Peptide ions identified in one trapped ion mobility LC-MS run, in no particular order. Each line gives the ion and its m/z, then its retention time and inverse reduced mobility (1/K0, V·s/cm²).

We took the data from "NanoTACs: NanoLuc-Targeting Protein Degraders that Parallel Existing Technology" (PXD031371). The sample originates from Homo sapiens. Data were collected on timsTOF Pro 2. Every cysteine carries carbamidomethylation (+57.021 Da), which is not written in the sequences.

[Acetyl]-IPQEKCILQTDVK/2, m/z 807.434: 79.2 min, 1/K0 1.041
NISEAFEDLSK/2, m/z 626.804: 76.5 min, 1/K0 0.905
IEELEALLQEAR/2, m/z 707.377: 96.3 min, 1/K0 0.970
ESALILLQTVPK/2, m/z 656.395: 91.8 min, 1/K0 0.959
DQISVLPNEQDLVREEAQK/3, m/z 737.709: 82.5 min, 1/K0 0.928
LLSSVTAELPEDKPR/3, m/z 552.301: 65.6 min, 1/K0 0.842
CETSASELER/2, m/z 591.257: 36.5 min, 1/K0 0.869
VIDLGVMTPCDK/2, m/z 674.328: 76.9 min, 1/K0 0.945
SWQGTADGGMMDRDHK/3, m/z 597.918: 42.4 min, 1/K0 0.814
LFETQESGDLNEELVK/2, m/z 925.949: 80.4 min, 1/K0 1.097
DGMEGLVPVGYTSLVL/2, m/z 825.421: 115.5 min, 1/K0 1.040
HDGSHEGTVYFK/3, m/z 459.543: 33.8 min, 1/K0 0.803
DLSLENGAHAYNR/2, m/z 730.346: 50.0 min, 1/K0 1.018
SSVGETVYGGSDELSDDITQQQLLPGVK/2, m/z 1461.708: 97.2 min, 1/K0 1.377
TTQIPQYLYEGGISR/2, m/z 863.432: 81.2 min, 1/K0 1.060